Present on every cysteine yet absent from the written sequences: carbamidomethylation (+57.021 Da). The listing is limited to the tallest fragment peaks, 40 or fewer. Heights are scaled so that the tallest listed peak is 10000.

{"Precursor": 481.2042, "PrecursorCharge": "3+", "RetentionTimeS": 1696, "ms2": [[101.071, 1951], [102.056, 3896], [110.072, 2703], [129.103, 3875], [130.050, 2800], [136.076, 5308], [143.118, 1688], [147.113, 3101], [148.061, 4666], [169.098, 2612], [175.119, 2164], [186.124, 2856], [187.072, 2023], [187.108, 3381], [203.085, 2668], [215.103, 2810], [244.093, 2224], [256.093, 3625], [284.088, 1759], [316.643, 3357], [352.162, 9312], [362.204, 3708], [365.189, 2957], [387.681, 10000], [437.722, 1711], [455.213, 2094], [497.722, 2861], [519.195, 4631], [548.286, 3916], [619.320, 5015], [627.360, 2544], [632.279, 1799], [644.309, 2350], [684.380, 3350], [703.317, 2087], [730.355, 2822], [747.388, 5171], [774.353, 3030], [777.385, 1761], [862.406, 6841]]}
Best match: HDEHIAAYGEGNE
Match confidence: confident, 99%
Modifications: none
Formula: C60H84N18O24
Calculated monoisotopic mass: 1440.5906 Da
Error: +0.1 ppm
Share of listed intensity explained: 43%
Cleavages seen: 6 of 12
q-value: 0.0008
Neutral mass: 1440.591 Da
Termini: one end was not made by the enzyme
Residues the ladder does not order: H1-H4, Y8-G9, E10-N12
Identified fragments:
mz,ion
387.681,b7++
352.162,b6++
136.076,imm(Y)
148.061,y1+
519.195,b4+
102.056,imm(E)
316.643,b5++
774.353,b7+
497.722,b9++
130.050,y1-H2O+
110.072,imm(H)
244.093,y2-H2O+
703.317,b6+
632.279,b5+

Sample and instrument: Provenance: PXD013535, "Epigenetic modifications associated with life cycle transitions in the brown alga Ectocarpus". This sample is of Ectocarpus siliculosus origin. Proteolysis: trypsin. Instrument used: Q Exactive HF-X. Fragmentation used: HCD.